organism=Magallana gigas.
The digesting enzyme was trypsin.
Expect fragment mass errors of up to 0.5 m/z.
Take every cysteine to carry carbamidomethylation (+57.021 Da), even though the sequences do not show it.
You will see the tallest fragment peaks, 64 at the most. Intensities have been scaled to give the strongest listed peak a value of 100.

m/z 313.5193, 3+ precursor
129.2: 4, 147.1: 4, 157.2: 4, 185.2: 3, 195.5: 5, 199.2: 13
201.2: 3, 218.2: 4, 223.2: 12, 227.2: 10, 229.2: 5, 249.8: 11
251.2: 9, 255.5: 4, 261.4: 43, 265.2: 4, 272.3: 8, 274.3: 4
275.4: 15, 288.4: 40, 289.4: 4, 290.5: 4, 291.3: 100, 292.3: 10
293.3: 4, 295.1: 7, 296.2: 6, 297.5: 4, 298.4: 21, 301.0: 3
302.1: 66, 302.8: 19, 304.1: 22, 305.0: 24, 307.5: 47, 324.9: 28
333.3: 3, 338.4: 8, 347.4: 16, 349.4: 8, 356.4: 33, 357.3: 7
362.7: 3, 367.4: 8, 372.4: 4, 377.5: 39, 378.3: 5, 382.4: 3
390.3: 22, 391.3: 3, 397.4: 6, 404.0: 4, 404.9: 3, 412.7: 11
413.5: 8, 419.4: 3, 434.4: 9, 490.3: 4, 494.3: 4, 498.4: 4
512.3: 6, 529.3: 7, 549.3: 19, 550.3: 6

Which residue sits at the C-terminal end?
The residue is lysine (K).

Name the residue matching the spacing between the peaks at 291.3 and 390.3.
The interval measures 99.0 and matches valine (V), residue mass 99.1.

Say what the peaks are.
[(147.1, "y_1"), (291.3, "y_3"), (390.3, "y_4"), (377.5, "y_7++"), (434.4, "y_8++"), (185.2, "b_2"), (549.3, "b_5"), (275.4, "b_5++"), (324.9, "b_6++"), (157.2, "a_2"), (391.3, "y_4 M+1"), (550.3, "b_5 M+1")]

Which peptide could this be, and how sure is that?
AIHNIVSGK
P(correct): 95%
Other possibilities: none in contention

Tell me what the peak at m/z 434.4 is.
You are looking at y_8++ at m/z 434.4, which corresponds to the last 8 residues (IHNIVSGK), charge 2+.

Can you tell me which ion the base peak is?
m/z 291.3 = y_3; the last 3 residues (SGK), charge 1+.